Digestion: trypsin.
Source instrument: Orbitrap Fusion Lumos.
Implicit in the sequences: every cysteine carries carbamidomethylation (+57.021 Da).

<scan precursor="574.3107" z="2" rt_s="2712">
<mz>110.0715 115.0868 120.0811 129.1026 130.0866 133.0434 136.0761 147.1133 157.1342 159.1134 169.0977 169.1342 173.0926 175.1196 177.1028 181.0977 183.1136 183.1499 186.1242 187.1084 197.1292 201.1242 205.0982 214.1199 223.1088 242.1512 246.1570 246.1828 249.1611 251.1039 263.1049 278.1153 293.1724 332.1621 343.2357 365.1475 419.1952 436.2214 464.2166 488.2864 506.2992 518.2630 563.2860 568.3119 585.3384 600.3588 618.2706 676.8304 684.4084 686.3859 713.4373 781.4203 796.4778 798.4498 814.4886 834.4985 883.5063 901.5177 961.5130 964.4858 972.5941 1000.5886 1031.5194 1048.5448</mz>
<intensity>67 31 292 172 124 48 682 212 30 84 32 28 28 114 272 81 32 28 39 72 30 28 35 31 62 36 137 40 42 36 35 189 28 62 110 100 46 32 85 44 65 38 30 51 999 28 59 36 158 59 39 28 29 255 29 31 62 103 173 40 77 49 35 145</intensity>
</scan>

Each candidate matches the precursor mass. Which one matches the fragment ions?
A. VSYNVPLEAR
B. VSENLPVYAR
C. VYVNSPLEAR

A = VSYNVPLEAR. Matches (b and y ions) = 12 for A, 5 for B and 7 for C.

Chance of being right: 99%
Assignments: 136.0761 -> immonium Y | 159.1134 -> a2 | 169.0977 -> b2-H2O | 169.1342 -> internal VP-CO | 175.1196 -> y1 | 186.1242 -> internal NV-CO | 187.1084 -> b2 | 197.1292 -> internal VP | 214.1199 -> internal NV | 223.1088 -> internal SY-CO | 246.1570 -> y2 | 251.1039 -> internal SY | 278.1153 -> internal YN | 293.1724 -> y5++ | 332.1621 -> b3-H2O | 365.1475 -> internal SYN | 436.2214 -> a4 | 464.2166 -> b4 | 488.2864 -> y4 | 563.2860 -> b5 | 568.3119 -> y5-NH3 | 585.3384 -> y5 | 684.4084 -> y6 | 781.4203 -> y7-NH3 | 798.4498 -> y7 | 961.5130 -> y8 | 1031.5194 -> y9-NH3 | 1048.5448 -> y9